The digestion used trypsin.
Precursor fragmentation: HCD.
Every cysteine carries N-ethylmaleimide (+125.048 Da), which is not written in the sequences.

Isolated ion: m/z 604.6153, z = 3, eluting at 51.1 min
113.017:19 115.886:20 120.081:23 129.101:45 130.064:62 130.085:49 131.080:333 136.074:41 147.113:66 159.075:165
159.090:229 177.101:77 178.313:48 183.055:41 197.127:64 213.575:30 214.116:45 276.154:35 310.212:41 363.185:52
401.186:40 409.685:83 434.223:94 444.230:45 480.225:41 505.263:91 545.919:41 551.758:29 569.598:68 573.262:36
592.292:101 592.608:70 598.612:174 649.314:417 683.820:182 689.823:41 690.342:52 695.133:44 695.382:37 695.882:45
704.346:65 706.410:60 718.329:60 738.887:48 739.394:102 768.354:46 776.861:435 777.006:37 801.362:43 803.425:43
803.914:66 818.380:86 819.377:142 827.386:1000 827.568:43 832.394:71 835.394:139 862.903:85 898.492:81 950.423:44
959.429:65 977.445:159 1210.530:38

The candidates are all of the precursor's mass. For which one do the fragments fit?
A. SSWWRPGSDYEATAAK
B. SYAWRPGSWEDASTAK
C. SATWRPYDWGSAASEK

C - SATWRPYDWGSAASEK. The matched b and y ions number 3 for A, 4 for B and 16 for C.

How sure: 99%
Fragment ions:
mz,ion
129.101,y1-H2O
130.085,y1-NH3
131.080,a2
136.074,imm Y
147.113,y1
159.075,b2
159.090,imm W
276.154,y2
363.185,y3
409.685,y8-NH3 2+
434.223,y4
480.225,b8-H2O 2+
505.263,y5
573.262,b9-H2O 2+
592.292,y6
598.612,precursor-H2O 3+
649.314,y7
683.820,y12 2+
768.354,y13-NH3 2+
776.861,y13 2+
827.386,y14 2+
835.394,y8
862.903,y15 2+
950.423,y9
959.429,b8-H2O
977.445,b8
1210.530,y11